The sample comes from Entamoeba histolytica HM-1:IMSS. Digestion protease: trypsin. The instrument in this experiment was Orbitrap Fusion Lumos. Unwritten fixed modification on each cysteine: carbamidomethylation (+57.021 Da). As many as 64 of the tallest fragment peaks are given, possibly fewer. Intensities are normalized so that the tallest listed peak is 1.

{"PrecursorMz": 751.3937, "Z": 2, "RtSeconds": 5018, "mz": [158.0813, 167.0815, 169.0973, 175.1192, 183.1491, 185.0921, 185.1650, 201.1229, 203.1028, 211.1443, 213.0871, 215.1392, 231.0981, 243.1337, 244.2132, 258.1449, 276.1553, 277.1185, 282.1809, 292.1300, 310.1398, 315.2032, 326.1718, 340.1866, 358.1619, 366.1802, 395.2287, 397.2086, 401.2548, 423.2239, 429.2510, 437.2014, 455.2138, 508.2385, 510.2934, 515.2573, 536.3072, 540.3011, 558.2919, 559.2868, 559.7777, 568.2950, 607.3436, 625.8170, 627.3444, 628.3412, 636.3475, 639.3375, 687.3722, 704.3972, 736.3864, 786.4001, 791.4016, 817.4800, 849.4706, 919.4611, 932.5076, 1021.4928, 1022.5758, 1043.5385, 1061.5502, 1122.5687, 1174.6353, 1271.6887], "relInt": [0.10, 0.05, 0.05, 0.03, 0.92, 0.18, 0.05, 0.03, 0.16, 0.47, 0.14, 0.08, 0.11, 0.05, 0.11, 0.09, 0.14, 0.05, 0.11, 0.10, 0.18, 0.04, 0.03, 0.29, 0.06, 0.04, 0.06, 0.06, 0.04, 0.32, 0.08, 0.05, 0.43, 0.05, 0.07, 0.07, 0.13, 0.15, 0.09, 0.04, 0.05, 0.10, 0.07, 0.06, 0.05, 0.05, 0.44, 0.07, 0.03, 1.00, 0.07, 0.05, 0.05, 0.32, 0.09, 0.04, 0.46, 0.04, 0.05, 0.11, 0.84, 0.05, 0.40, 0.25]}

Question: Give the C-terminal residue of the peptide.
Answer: Lysine (K).

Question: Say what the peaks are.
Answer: y2 +EK 276.16; y3 +F 423.22; y4 +L 536.31; y5 +A 607.34; y6 +P 704.40; y7 +L 817.48; y8 +D 932.51; y9 +E 1061.55; y10 +L 1174.64; y11 +P 1271.69; y11²⁺ 636.35; b2 +ET 231.10; y2-H2O 258.14; y6-NH3 687.37; y9-H2O 1043.54; y11-H2O²⁺ 627.34; b2-H2O 213.09; b3-H2O 310.14; a2 203.10; int. PA 169.10; int. PL-CO 183.15; int. PL 211.14; int. LE-CO 215.14; int. LE 243.13; int. FE 277.12; int. LPA 282.18; int. DLP 326.17; int. PLE 340.19; int. LED 358.16; int. DLPA 397.21; int. PALF 429.25; int. PLED 455.21; int. PALFE 558.29; int. PLEDL 568.30

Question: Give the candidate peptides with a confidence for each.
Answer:
#1 ETPLEDLPALFEK, probability 0.99
Probable co-eluting peptide: AVAHHTSASFIQIVGSEFAQQYLGEGPR/4 at m/z 750.88, with y1 175.12; y5 515.26; y6 628.34; y7 791.40; y8 919.46; b11 1122.57